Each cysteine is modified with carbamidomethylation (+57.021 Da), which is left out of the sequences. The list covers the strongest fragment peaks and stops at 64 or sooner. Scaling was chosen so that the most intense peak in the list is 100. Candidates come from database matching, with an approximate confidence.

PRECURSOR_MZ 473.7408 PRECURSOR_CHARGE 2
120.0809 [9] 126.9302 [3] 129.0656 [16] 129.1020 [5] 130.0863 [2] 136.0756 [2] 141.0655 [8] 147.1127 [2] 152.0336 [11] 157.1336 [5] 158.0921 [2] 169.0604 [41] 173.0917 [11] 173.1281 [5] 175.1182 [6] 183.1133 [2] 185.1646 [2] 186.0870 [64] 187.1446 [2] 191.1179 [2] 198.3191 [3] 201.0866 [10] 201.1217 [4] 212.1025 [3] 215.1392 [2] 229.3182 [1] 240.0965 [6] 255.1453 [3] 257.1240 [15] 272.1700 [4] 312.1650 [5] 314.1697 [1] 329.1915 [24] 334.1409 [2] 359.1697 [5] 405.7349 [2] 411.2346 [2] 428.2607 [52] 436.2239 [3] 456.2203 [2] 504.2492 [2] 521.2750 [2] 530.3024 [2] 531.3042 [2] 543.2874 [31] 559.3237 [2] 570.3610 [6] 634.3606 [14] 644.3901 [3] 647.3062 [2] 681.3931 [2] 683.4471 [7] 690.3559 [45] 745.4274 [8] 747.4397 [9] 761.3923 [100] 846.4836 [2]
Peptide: GQAFDVGPR
Match confidence: almost certain, 99%
Alternatives: none found
Modified residues: none
Molecular formula: C41H63N13O13
Theoretical neutral mass: 945.4668 Da
Mass error: +0.2 ppm
Matched intensity: 70%
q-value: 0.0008
Organism: Stylophora pistillata
Neutral mass: 945.467 Da
Residues the ladder does not order: G1-Q2
Labelled peaks: 761.3923 (y7+), 186.0870 (b2+), 428.2607 (y4+), 690.3559 (y6+), 169.0604 (b2-NH3+), 543.2874 (y5+), 329.1915 (y3+), 257.1240 (b3+), 120.0809 (imm F), 175.1182 (y1+), 240.0965 (b3-NH3+), 312.1650 (y3-NH3+), 272.1700 (y2+), 255.1453 (y2-NH3+), 436.2239 (y8-H2O++), 158.0921 (a2+), 411.2346 (y4-NH3+), 334.1409 (int(AFD))

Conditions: The sample derives from Stylophora pistillata. Conditions of this sample: material: whole body tissue; treatment: seawater pCO2 ~940 ppm; time: 62 days; medium: seawater at 28 C; method: Q Exactive HF, label-free. For digestion, trypsin was used. How were the ions fragmented? By HCD.